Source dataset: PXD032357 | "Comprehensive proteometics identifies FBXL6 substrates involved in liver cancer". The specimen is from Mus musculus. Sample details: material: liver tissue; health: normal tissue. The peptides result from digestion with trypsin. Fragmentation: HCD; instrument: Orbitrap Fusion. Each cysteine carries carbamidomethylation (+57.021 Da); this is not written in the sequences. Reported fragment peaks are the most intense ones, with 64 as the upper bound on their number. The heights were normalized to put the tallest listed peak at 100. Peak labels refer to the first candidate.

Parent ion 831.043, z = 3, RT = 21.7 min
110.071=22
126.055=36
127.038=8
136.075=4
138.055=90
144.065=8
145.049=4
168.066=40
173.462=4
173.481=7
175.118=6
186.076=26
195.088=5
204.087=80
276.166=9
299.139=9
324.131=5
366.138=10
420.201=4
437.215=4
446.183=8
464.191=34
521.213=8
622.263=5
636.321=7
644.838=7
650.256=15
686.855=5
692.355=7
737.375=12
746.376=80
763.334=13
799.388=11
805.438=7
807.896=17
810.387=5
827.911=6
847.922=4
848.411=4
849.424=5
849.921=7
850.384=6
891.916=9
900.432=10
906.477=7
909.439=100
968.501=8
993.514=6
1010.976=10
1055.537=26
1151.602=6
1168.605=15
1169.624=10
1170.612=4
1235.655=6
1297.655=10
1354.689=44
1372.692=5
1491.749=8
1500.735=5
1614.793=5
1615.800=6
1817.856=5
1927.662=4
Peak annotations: 175.118 y1 +R | 276.166 y2 +T | 1151.602 y10 | 644.838 y11 2+ +H | 464.191 b3 +YYH | 521.213 b4 +G | 650.256 b5 +E | 763.334 b6 +L | 850.384 b7 +S | 636.321 y11-NH3 2+ | 446.183 b3-H2O | 299.139 a2 | 622.263 a5 | 138.055 HexNAc fragment oxonium | 144.065 HexNAc fragment oxonium | 168.066 HexNAc-2H2O oxonium | 186.076 HexNAc-H2O oxonium | 204.087 HexNAc oxonium | 366.138 HexHexNAc oxonium | 807.896 Y0 2+ | 909.439 Y1 2+ | 1010.976 Y2 2+ | 1614.793 Y0 | 1817.856 Y1 | 195.088 HG internal | 324.131 HGE internal | 437.215 HGEL internal | 110.071 imm(H) | 136.075 imm(Y) | 1615.800 Y0 M+1
ID: YYHGELSYLNVTR, glycosylated (about 876 Da of glycan, composition uncertain), probability 90%